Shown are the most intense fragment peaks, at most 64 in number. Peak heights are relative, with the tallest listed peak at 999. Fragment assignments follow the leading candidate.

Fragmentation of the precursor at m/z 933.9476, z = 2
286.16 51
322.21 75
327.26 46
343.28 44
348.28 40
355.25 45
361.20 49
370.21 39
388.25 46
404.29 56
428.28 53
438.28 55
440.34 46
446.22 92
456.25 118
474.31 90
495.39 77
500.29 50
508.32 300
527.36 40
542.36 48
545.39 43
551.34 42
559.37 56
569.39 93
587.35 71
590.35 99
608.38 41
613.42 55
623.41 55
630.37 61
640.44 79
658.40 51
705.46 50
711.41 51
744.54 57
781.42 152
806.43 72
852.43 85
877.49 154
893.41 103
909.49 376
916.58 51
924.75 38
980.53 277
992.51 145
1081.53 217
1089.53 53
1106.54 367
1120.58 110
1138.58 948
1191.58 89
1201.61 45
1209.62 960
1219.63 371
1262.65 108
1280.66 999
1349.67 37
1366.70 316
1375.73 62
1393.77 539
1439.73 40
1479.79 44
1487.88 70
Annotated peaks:
y2 +FR: 322.21
y4 +GE: 508.32
y5 +D: 623.41
y7 +GT: 781.42
y8 +A: 852.43
y9 +G: 909.49
y10 +A: 980.53
y11 +T: 1081.53
y12 +G: 1138.58
y13 +A: 1209.62
y14 +A: 1280.66
y15 +L: 1393.77
b4: 361.20
b5 +L: 474.31
b6 +L: 587.35
b7 +A: 658.40
y12-H2O: 1120.58
y13-H2O: 1191.58
y14-H2O: 1262.65
y15-H2O: 1375.73
b3-H2O: 286.16
b4-H2O: 343.28
b5-H2O: 456.25
b6-H2O: 569.39
b7-H2O: 640.44
b8-H2O: 711.41
a5: 446.22
a6: 559.37
a7: 630.37
Shortlist:
1) TSN[Deamidated]GLLAAGTAGAGTDGEFR | 90%
Modifications: deamidation on N3 | Precursor error: +2.7 ppm | Intensity explained: 68% | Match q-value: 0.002

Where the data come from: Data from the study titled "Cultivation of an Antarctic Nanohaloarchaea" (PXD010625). The sample: run type: fraction series; organism: Candidatus Nanohaloarchaeum antarcticus with Halorubrum lacusprofundi (enrichment co-culture); material: cells (whole cell protein extract); extract: SDS-PAGE gel slice, in-gel trypsin digest; fraction: gel slice 95-175 kDa. The digest was prepared with trypsin. Instrument | Orbitrap Fusion Lumos. The fragment scans are low resolution (about ±0.5 m/z).